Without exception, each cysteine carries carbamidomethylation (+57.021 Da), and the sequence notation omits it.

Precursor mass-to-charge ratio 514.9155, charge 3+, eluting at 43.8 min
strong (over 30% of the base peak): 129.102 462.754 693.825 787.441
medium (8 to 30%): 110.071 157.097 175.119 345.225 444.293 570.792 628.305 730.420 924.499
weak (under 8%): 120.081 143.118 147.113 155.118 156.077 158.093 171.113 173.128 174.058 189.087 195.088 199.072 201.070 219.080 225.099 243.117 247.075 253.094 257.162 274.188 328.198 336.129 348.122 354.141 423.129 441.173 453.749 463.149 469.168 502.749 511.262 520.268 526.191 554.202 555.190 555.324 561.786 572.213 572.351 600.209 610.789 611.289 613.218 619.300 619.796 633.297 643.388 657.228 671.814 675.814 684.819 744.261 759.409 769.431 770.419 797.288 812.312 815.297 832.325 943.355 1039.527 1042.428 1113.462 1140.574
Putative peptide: GVMDTDHGSAQVAVR - 99%
PTMs: none
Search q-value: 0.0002
Neutral mass: 1541.725 Da
Residues the ladder does not order: G1-V2
Annotation: 110.071 H immonium, 129.102 a2, 143.118 int VA-CO, 157.097 b2, 158.093 y1-NH3, 171.113 int VA, 175.119 y1, 195.088 int HG, 219.080 int MD-CO, 225.099 int DH-CO, 247.075 int MD, 253.094 int DH, 257.162 y2-NH3, 274.188 y2, 328.198 y3-NH3, 336.129 int TDH-H2O, 345.225 y3, 348.122 int MDT, 354.141 int TDH, 444.293 y4, 453.749 y9-H2O²⁺, 462.754 y9²⁺, 463.149 int MDTD, 469.168 int DTDH, 511.262 y10-H2O²⁺, 520.268 y10²⁺, 555.324 y5-NH3, 561.786 y11-H2O²⁺, 570.792 y11²⁺, 572.351 y5, 619.300 y12-H2O²⁺, 619.796 y12-NH3²⁺, 628.305 y12²⁺, 643.388 y6, 675.814 b14-H2O²⁺, 684.819 b14²⁺, 693.825 y13²⁺, 730.420 y7, 769.431 y8-H2O, 770.419 y8-NH3, 787.441 y8, 924.499 y9, 1039.527 y10, 1140.574 y11

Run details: The digestion used trypsin. Precursors were fragmented using HCD; instrument: Orbitrap Exploris 480.